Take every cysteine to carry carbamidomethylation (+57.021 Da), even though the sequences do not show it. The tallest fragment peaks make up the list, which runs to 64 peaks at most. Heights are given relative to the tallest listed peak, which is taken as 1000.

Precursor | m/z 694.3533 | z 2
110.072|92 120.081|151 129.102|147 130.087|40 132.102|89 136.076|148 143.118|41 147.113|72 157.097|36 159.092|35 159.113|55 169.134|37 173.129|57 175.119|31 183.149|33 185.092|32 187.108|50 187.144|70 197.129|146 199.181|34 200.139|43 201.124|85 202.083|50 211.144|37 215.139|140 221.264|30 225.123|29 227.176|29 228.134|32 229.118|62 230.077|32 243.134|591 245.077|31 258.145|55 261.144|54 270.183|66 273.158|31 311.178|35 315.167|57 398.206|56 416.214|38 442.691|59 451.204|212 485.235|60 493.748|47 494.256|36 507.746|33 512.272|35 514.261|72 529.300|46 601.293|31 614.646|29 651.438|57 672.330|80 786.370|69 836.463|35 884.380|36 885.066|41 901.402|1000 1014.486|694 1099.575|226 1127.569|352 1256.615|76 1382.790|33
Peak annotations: {"132.10": "y1", "199.18": "internal-LL-28", "201.12": "internal-DL-28", "202.08": "internal-ND-28", "227.18": "internal-LL", "229.12": "internal-DL", "230.08": "internal-ND", "243.13": "y2-18", "245.08": "internal-ED", "261.14": "y2", "442.69": "b8-17^2+", "451.20": "b8^2+", "507.75": "b9^2+", "514.26": "b4", "601.29": "b5", "672.33": "b6", "786.37": "b7", "884.38": "b8-17", "901.40": "b8", "1014.49": "b9", "1099.58": "a10", "1127.57": "b10", "1256.62": "b11"}
Proposed sequence: IREDSANDLLEL (99%)
Formula: C58H98N16O23 | Monoisotopic mass: 1386.6991 Da | Share of listed intensity explained: 63% | Protein match: [NU+] prion formation protein 1 (NEW1, Q08972) | Taxon: Saccharomyces cerevisiae | Neutral mass: 1386.692 Da | Specificity: one end was not made by the enzyme | Order taken from the database: I1-D4

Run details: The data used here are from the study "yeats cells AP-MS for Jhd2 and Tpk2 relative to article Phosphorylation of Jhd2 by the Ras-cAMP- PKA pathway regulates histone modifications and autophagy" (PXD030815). The sample is from Saccharomyces cerevisiae. Sample conditions: material: affinity-purified protein complexes from cell lysate; medium: YPD rich medium; time: grown to OD600 1.0; extract: anti-FLAG or IgG bead affinity purification, on-bead trypsin digest. Enzymatic digestion was performed using trypsin. How were the spectra acquired? On Q Exactive HF, using HCD.